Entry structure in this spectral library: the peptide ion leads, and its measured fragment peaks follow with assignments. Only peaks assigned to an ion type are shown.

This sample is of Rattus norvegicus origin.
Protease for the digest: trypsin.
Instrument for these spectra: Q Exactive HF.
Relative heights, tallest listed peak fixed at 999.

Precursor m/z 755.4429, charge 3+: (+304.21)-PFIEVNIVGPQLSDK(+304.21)
120.081 65 Imm-F
155.081 42 int GP
198.124 37 int PQ-CO
200.139 37 int NI-CO
214.119 83 int VN
226.119 197 int PQ
228.134 23 int NI
243.134 24 int IE
283.140 100 int GPQ
305.214 66 intact tag
325.151 29 int EVN-H2O
339.202 39 int PQL
343.161 28 int EVN
451.320 312 y1+
487.777 33 y6-NH3++
521.341 32 a2+
548.334 22 y2-H2O+
549.336 251 b2+
566.347 203 y2+
634.425 48 a3+
635.368 22 y3-H2O+
653.379 600 y3+
662.420 420 b3+
748.453 20 y4-H2O+
763.467 42 a4+
766.463 360 y4+
791.462 999 b4+
862.534 29 a5+
876.510 39 y5-H2O+
877.495 69 y5-NH3+
890.530 394 b5+
894.522 49 y5+
976.578 58 a6+
991.574 265 y6+
1004.573 806 b6+
1030.583 25 y7-H2O+
1048.596 321 y7+
1089.664 47 a7+
1117.658 343 b7+
1147.663 89 y8+
1216.725 138 b8+
1273.748 81 b9+
Estimated confidence: secure

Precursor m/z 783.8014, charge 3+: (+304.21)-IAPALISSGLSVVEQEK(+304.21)
159.113 15 int SV-CO
183.113 14 int IS-H2O
187.108 18 int SV
201.123 36 int IS
229.118 18 int VE
240.098 21 int EQ-H2O
240.134 19 int APA
258.108 16 int EQ
258.145 17 int SGL
282.181 18 int PAL
305.215 35 intact tag
345.177 18 int ISSG
390.304 17 a1+
418.299 87 b1+
451.320 263 y1+
489.336 169 b2+
562.352 29 y2-H2O+
580.363 194 y2+
586.389 23 b3+
629.431 14 a4+
657.426 380 b4+
690.411 35 y3-H2O+
691.394 68 y3-NH3+
708.422 190 y3+
742.515 38 a5+
770.510 999 b5+
819.449 76 y4-H2O+
837.464 282 y4+
855.598 17 a6+
883.594 568 b6+
919.508 25 y5-NH3+
936.532 301 y5+
952.615 108 b7-H2O+
970.626 292 b7+
1035.601 67 y6+
1039.647 61 b8-H2O+
1057.660 27 b8+
1096.669 205 b9-H2O+
1114.680 93 b9+
1122.634 93 y7+
1227.764 44 b10+
1296.786 60 b11-H2O+
1314.796 18 b11+
1395.855 19 b12-H2O+
1466.804 14 y11+
Estimated confidence: secure

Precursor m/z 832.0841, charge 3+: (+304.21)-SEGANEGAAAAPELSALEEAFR
120.081 67 Imm-F
175.119 87 y1+
199.108 58 int PE-CO
227.103 121 int PE
244.093 58 int NE
301.114 42 int NEG
305.215 40 intact tag
340.187 40 int PEL
392.247 43 b1+
393.225 40 y3+
521.290 41 b2+
522.267 55 y4+
578.311 70 b3+
649.348 241 b4+
651.310 52 y5+
746.364 44 b5-NH3+
763.391 324 b5+
835.431 88 y7+
892.434 367 b6+
922.463 212 y8+
932.428 146 b7-NH3+
949.455 639 b7+
1003.465 63 b8-NH3+
1020.492 340 b8+
1035.549 177 y9+
1091.534 156 b9+
1162.567 98 b10+
1164.591 91 y10+
1233.605 78 b11+
1261.644 999 y11+
1332.681 184 y12+
1403.718 127 y13+
1474.754 50 y14+
Estimated confidence: secure

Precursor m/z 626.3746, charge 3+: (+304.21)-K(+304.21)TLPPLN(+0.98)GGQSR
175.119 166 y1+
305.214 340 intact tag
423.224 80 int PPLN(+0.98)
504.252 999 y5+
619.278 328 y6+
737.516 113 b1+
829.416 215 y8+
838.564 303 b2+
908.458 84 y9-H2O+
909.448 97 y9-NH3+
923.653 268 a3+
926.469 799 y9+
951.648 542 b3+
1039.553 80 y10+
1140.601 133 y11+
1373.865 78 b7+
1877.109 534 p+
Estimated confidence: secure